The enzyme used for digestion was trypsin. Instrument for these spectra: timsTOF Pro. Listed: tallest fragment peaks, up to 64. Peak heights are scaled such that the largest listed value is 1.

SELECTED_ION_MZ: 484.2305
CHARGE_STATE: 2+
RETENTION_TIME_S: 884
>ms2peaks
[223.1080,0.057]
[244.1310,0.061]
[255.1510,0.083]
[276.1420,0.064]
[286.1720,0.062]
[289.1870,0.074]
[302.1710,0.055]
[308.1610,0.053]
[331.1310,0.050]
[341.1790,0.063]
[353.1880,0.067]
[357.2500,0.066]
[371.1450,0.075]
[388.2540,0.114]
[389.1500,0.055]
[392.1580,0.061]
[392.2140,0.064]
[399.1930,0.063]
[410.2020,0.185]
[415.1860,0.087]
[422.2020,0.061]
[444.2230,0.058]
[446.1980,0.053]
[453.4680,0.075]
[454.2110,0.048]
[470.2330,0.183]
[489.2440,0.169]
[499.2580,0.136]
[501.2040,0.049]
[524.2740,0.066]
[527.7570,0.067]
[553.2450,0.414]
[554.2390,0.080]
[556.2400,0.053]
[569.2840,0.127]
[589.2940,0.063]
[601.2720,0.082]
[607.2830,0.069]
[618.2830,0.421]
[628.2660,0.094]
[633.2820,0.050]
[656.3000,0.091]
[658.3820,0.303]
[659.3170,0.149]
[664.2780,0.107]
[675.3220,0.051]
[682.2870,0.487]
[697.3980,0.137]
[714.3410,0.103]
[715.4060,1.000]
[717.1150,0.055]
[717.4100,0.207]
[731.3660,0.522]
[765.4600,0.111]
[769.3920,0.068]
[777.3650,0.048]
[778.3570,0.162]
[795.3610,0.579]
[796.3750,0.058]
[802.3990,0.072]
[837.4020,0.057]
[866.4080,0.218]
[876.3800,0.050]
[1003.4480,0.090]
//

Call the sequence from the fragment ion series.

The precursor, m/z 484.2305 with charge state 2+, has neutral mass 966.446 Da.

y ladder, read from the C-terminal end, beginning with water plus a proton (19.018):
y ion 422.2020: +403.1842 = an unresolved gap
y ion 553.2450: +131.0430 = M
y ion 682.2870: +129.0420 = E
y ion 795.3610: +113.0740 = L/I
y ion 866.4080: +71.0470 = A
MH+ exceeds the last y ion by 101.05, corresponding to T

Reading, N- to C-terminus: TALEM[403.1842] (unresolved stretches are given as masses). Each L may be isoleucine.

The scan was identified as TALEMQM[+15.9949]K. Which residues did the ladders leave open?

- QM[+15.9949]K: calculated 403.189, observed 403.1842
Total: 966.451 Da calculated, 966.446 Da from the precursor.

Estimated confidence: 95%
Interpreted peaks: 795.3610 is y6, 731.3660 is y6-CH4SO, 682.2870 is y5, 618.2830 is y5-CH4SO, 553.2450 is y4, 866.4080 is y7, 489.2440 is y4-CH4SO, 778.3570 is y6-NH3, 664.2780 is y5-H2O, 656.3000 is b6-H2O, 286.1720 is b3, 422.2020 is y3, 777.3650 is y6-H2O
Probably mixed in: SYGGNVVAAK/2 at m/z 483.25, with 289.1870 is y3, 388.2540 is y4, 658.3820 is y7, 715.4060 is y8